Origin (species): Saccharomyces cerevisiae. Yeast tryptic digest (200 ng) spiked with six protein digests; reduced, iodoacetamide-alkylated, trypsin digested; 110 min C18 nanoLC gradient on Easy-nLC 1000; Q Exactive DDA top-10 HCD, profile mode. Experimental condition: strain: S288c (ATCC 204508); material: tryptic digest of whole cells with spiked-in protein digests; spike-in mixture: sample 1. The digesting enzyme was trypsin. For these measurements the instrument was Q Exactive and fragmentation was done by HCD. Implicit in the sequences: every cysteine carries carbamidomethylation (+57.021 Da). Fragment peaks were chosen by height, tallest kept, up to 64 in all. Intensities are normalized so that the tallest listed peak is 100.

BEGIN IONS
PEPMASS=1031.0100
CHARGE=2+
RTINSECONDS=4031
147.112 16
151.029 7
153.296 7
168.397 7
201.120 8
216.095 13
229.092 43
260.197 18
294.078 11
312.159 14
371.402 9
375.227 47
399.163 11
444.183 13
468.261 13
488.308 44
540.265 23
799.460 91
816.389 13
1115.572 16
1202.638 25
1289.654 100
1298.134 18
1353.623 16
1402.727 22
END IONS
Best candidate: NNNTSQISSTNTPDVIDLK (99%)
Molecular formula: C84H141N25O35; Monoisotopic mass: 2060.0022 Da; Precursor mass error: +1.6 ppm; Protein match: Actin-like protein ARP8 (ARP8, Q12386); Taxon: Saccharomyces cerevisiae; Observed mass: 2060.005 Da; Order taken from the database: N3-T4, S5-Q6, S8-T12, P13-V15
Matched peaks: {"y12": 1289.654, "y7": 799.460, "y3": 375.227, "y4": 488.308, "b2": 229.092, "int(PDVID)": 540.265, "y13": 1402.727, "y2": 260.197, "y1": 147.112, "int(NT)": 216.095, "b4": 444.183}